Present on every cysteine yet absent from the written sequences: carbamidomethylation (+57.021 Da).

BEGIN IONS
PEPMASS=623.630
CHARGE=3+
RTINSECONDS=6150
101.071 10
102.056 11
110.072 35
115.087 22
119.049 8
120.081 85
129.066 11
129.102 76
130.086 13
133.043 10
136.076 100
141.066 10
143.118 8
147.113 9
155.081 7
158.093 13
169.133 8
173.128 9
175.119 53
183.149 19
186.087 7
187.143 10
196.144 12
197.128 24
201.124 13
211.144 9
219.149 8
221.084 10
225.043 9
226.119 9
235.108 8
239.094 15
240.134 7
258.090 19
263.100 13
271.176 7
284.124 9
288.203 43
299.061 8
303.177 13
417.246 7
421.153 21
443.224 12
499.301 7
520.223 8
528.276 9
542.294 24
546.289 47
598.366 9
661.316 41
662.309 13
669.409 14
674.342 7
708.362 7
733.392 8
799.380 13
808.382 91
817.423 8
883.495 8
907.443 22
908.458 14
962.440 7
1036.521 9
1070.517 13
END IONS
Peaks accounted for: 175.119 y(1), 288.203 y(2), 417.246 y(3), 546.289 y(4), 661.316 y(5), 808.382 y(6), 907.443 y(7), 1070.517 y(8), 186.087 b(2), 443.224 b(4), 542.294 b(5), 799.380 b(7), 962.440 b(8), 662.309 b(11)++, 271.176 y(2)-NH3, 528.276 y(4)-H2O, 158.093 a(2), 169.133 int. VP-CO, 197.128 int. VP, 235.108 int. FD-CO, 258.090 int. PC, 263.100 int. FD, 421.153 int. PCY, 520.223 int. VPCY, 102.056 immonium E, 120.081 immonium F, 133.043 immonium C(cam), 136.076 immonium Y
Leading candidate: ANKEVPCYVFDEELR (90%)
PTMs: only the fixed ones
Chemical formula: C82H125N21O27S
Calculated monoisotopic mass: 1867.8774 Da
Intensity explained: 61%
Protein's organism: Homo sapiens
Order taken from the database: A1-N2, K3-E4, P6-C7

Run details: Species of origin: Homo sapiens. Recorded for this sample: material: fibroblast cells; treatment: interleukin 1-beta; extract: nuclear protein fraction; method: data-dependent LC-MS/MS, Q Exactive, label-free. The proteins had been digested by trypsin. Ions fragmented via HCD.